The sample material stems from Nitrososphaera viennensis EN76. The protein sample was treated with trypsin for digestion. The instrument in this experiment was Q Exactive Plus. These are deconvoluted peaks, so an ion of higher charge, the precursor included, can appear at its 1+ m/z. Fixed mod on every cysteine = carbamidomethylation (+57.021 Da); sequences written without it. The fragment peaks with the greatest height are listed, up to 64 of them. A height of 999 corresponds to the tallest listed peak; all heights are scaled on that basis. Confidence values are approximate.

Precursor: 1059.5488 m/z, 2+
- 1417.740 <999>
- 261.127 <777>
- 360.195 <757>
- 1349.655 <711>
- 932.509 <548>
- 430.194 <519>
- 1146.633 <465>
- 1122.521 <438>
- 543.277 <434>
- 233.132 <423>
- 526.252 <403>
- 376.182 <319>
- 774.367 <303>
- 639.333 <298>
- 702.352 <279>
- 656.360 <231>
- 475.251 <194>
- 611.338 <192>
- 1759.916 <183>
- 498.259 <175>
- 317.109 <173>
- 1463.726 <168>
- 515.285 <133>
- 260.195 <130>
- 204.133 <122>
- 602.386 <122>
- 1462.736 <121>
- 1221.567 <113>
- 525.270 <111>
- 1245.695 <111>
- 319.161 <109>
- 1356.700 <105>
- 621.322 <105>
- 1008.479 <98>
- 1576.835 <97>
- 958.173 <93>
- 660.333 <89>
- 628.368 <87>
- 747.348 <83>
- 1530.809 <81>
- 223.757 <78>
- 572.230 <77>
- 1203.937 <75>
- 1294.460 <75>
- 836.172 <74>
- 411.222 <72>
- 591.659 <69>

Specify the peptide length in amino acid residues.
21 residues in total.

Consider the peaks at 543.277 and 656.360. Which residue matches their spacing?
The distance between the peaks is 113.083, which fits the residue mass of leucine or isoleucine (L/I), 113.084.

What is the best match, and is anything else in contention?
- ISDNLLLGAVNAYNGQVGN[Deamidated]GK (0.98)

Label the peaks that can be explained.
y2+ at 204.133, y3+ at 319.161, y4+ at 376.182, y5+ at 475.251, y7+ at 660.333, y8+ at 774.367, y10+ at 1008.479, y11+ at 1122.521, y12+ at 1221.567, y14+ at 1349.655, y15+ at 1462.736, b4+ at 430.194, b5+ at 543.277, b6+ at 656.360, b5-H2O+ at 525.270, b5-NH3+ at 526.252, b6-NH3+ at 639.333, a5+ at 515.285, a6+ at 628.368, int. SDN at 317.109

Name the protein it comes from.
Aconitate hydratase (aco, A0A060HP07), residues 596 to 616.